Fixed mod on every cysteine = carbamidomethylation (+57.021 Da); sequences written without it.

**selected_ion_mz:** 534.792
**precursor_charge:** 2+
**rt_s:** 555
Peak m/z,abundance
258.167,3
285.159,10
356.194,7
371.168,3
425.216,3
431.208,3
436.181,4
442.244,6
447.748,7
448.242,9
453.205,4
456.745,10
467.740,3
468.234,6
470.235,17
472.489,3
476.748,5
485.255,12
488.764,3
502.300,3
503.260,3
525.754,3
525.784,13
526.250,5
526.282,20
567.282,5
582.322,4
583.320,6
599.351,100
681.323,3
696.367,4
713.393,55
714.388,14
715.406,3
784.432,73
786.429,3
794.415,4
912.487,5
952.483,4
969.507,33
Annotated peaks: 502.300 -> y4, 599.351 -> y5 +P, 713.393 -> y6 +N, 784.432 -> y7 +A, 912.487 -> y8 +Q, 456.745 -> y8^2+, 969.507 -> y9 +G, 485.255 -> y9^2+, 285.159 -> b3 +VGQ, 356.194 -> b4 +A, 470.235 -> b5 +N, 567.282 -> b6 +P, 681.323 -> b7 +N, 794.415 -> b8 +L, 582.322 -> y5-17, 696.367 -> y6-17, 448.242 -> y8-17^2+, 952.483 -> y9-17, 476.748 -> y9-17^2+, 453.205 -> b5-17, 525.784 -> precursor-18^2+, 526.282 -> precursor-17^2+, 371.168 -> GQAN internal
Assignment: VGQANPNLQK
P(correct): 99%
Chemical formula: C45H77N15O15
Monoisotopic mass: 1067.5724 Da
Explained intensity: 83%
Cleavages seen: 8 of 9
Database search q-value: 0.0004
Observed mass: 1067.569 Da

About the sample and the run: Taxonomy: Bos taurus. Cleaved with trypsin. The mass spectrometer used for acquisition was timsTOF Pro.